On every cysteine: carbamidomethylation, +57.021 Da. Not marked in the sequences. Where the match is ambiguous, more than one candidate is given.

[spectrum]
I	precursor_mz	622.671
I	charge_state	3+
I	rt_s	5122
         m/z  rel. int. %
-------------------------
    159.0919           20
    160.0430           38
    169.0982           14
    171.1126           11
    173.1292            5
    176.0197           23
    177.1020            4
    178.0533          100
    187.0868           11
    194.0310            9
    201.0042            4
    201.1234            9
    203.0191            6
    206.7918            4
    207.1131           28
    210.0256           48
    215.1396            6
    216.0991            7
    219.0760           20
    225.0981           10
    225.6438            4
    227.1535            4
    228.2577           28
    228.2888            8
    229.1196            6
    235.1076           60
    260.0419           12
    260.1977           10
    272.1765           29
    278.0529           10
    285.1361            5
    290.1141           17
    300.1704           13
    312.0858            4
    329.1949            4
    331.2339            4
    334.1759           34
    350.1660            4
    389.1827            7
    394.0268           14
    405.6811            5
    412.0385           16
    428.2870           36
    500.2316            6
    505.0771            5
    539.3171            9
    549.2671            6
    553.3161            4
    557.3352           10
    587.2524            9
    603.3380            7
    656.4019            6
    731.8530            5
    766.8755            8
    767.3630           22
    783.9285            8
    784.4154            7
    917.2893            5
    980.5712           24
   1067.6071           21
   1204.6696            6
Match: LWNTFHSPNLVEPAIK - secure, 99%
PTMs: none; Molecular formula: C88H132N22O23; Calculated monoisotopic mass: 1864.9836 Da; Explained intensity: 23%; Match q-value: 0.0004; From protein: NADP-dependent oxidoreductase domain-containing protein (DBV15_00782, A0A4S2KPW6); Residues whose order the peaks leave open: L1-W2, N3-F5, P8-N9, I15-K16
Marked peaks: imm. W = 159.0919, y2 = 260.1977, a2 = 272.1765, b2 = 300.1704, y3 = 331.2339, y4 = 428.2870, y5-H2O = 539.3171, b9++ = 549.2671, y5 = 557.3352, y6 = 656.4019, y14++ = 783.9285, y9 = 980.5712, y10 = 1067.6071, y11 = 1204.6696

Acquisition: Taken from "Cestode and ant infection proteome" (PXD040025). organism=Temnothorax nylanderi. The proteins were cleaved with trypsin. MS instrument: Q Exactive HF | fragmentation: HCD.